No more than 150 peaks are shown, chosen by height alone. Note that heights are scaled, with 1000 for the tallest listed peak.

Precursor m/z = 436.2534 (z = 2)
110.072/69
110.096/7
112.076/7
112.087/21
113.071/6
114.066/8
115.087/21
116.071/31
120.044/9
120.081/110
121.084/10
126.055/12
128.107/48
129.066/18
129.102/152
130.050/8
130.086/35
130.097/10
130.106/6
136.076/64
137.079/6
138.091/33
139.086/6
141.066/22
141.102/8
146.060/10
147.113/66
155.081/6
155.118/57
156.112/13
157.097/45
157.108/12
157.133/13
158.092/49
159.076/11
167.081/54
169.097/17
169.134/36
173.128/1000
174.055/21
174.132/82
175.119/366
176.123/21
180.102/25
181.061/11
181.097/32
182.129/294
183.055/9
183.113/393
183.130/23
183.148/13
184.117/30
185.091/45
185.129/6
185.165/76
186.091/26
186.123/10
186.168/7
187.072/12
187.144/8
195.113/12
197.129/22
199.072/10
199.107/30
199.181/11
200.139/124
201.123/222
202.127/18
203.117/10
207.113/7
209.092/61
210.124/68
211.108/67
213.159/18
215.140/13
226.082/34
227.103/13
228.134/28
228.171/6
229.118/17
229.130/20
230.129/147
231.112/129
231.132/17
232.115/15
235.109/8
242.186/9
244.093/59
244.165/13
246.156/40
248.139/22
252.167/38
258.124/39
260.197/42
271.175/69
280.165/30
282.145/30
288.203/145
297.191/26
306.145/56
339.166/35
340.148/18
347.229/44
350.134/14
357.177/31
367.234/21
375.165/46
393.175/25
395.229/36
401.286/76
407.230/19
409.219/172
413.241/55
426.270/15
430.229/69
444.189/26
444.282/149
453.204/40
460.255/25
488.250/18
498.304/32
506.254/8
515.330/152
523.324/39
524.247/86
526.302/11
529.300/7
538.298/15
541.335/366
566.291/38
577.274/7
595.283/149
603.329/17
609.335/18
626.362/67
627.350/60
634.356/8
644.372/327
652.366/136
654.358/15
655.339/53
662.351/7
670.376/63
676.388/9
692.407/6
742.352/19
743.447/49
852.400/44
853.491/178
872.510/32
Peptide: QVENLIR, 90%; QVENIIR, 10%
Mass alone cannot separate the I and L versions.
Formula: C37H66N12O12
Theoretical neutral mass: 870.4923 Da
Error: -0.1 ppm
Share of listed intensity explained: 23%
Order not shown by the fragments: none
Marked peaks (best match):
y1 175.12
y2 288.20
y3 401.29
y4 515.33
y5 644.37
y6 743.45
b2 228.13
b3 357.18
y1-H2O 157.11
y1-NH3 158.09
y2-NH3 271.18
y4-NH3 498.30
y5-H2O 626.36
y5-NH3 627.35
b2-H2O 210.12
b2-NH3 211.11
b3-H2O 339.17
b3-NH3 340.15
b4-H2O 453.20
b5-H2O 566.29
a2 200.14
Imm-R-NH3 112.09
y1 M+1 176.12

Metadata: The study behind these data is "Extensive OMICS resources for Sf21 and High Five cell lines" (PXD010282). Species in the dataset: Spodoptera frugiperda and Trichoplusia ni. Sample conditions: strain: Sf21; material: cells; extract: tryptic peptides, high pH reversed-phase prefractionated; method: MaxQuant Andromeda peak list, HCD FTMS. Digestion enzyme: trypsin. Multiply charged fragments may be listed at their singly charged m/z, since the data were charge-deconvoluted.